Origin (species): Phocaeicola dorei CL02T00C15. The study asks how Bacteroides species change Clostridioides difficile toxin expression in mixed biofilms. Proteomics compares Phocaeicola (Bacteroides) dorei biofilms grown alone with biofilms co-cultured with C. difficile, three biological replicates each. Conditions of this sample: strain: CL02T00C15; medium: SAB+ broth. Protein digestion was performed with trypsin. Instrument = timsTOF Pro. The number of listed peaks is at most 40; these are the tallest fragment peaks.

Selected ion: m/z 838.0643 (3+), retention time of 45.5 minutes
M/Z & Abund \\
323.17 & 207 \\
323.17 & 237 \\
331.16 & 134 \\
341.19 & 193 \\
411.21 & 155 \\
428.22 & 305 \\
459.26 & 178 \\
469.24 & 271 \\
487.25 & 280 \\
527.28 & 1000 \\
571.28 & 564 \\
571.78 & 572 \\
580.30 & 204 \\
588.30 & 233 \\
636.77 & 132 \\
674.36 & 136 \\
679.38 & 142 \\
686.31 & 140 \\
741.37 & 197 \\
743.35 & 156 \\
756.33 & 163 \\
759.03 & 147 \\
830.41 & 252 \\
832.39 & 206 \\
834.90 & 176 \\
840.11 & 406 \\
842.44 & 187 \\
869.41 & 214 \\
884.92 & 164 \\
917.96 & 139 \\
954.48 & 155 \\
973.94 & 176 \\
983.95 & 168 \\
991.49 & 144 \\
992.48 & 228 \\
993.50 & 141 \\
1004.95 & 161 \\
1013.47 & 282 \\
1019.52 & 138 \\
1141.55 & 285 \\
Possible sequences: {"GSSVGVTYNYQNTPSDYVLEYR": "90%"}
Elemental formula: C111H162N28O39 | Precursor error: +6.2 ppm | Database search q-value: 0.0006 | Residues whose order the peaks leave open: G1-V4, G5-V6, Y8-T13, P14-D16, L19-R22
Peak annotations: b4+ = 331.16 | a6+ = 459.26 | b6-H2O+ = 469.24 | b6+ = 487.25 | y9++ = 571.28 | y4+ = 580.30 | b7+ = 588.30 | y5+ = 679.38 | prec-NH3+++ = 832.39 | y6+ = 842.44 | y16-NH3++ = 1004.95 | y16++ = 1013.47 | y9+ = 1141.55